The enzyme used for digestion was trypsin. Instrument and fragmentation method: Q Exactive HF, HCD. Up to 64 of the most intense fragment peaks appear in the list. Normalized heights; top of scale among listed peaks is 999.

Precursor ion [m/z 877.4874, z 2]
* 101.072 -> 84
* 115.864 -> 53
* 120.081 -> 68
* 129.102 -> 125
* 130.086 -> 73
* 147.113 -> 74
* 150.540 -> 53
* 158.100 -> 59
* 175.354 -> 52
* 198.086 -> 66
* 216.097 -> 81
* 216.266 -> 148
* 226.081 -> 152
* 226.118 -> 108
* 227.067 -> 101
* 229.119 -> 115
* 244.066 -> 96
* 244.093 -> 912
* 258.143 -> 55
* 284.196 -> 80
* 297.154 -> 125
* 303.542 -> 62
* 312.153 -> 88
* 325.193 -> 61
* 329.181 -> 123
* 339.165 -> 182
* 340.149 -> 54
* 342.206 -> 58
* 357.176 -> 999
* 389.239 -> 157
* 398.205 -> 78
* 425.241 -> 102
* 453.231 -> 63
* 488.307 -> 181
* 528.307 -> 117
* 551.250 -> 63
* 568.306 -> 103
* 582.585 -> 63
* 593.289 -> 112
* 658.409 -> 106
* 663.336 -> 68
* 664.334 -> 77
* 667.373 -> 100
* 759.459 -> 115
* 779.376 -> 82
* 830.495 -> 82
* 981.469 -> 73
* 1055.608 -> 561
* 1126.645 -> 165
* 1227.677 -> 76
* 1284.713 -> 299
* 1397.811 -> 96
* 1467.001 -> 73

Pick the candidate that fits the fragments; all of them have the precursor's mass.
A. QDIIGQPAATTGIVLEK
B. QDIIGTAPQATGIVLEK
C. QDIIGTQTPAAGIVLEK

The answer is B.

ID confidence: 0.99
Annotation:
mz,ion
147.113,y1
389.239,y3
488.307,y4
658.409,y6
759.459,y7
830.495,y8
1055.608,y10
528.307,y10(2+)
1126.645,y11
1284.713,y13
244.093,b2
357.176,b3
129.102,y1-H2O
130.086,y1-NH3
258.143,y2-H2O
226.081,b2-H2O
227.067,b2-NH3
339.165,b3-H2O
340.149,b3-NH3
453.231,b4-NH3
101.072,a1
216.097,a2
329.181,a3
226.118,int. PQ
229.119,int. DI
284.196,int. IIG
297.154,int. APQ
398.205,int. TAPQ
568.306,int. PQATGI